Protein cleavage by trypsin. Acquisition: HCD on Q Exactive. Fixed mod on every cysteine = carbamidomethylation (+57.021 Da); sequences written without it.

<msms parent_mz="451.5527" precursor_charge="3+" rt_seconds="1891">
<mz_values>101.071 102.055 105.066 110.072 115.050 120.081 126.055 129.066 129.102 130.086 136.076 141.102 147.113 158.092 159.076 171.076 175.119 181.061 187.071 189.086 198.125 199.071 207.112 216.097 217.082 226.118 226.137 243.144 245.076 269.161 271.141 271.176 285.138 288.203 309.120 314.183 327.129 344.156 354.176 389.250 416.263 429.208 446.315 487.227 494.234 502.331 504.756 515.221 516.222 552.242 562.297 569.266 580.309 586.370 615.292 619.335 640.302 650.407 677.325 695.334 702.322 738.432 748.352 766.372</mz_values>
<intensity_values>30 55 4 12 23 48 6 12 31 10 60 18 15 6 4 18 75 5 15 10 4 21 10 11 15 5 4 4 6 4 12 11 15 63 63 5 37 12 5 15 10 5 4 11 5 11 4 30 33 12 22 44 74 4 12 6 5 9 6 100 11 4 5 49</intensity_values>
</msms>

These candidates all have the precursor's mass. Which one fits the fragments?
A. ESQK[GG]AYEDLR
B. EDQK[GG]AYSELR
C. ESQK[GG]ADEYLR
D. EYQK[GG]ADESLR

The answer is ESQK[GG]ADEYLR, option C.

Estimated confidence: secure
Fragment ions:
101.071 → immonium Q
102.055 → a1
136.076 → immonium Y
158.092 → y1-NH3
159.076 → internal-AD-CO
175.119 → y1
187.071 → internal-AD
189.086 → a2
199.071 → b2-H2O
216.097 → internal-SQ
217.082 → b2
226.137 → y3^2+
245.076 → internal-DE
271.176 → y2-NH3
285.138 → b4-H2O^2+
288.203 → y2
314.183 → internal-K[GG]A
327.129 → b3-H2O
429.208 → internal-K[GG]AD
504.756 → y7^2+
562.297 → y4-H2O
569.266 → b4-H2O
580.309 → y4
640.302 → b5-H2O
677.325 → y5-H2O
695.334 → y5
766.372 → y6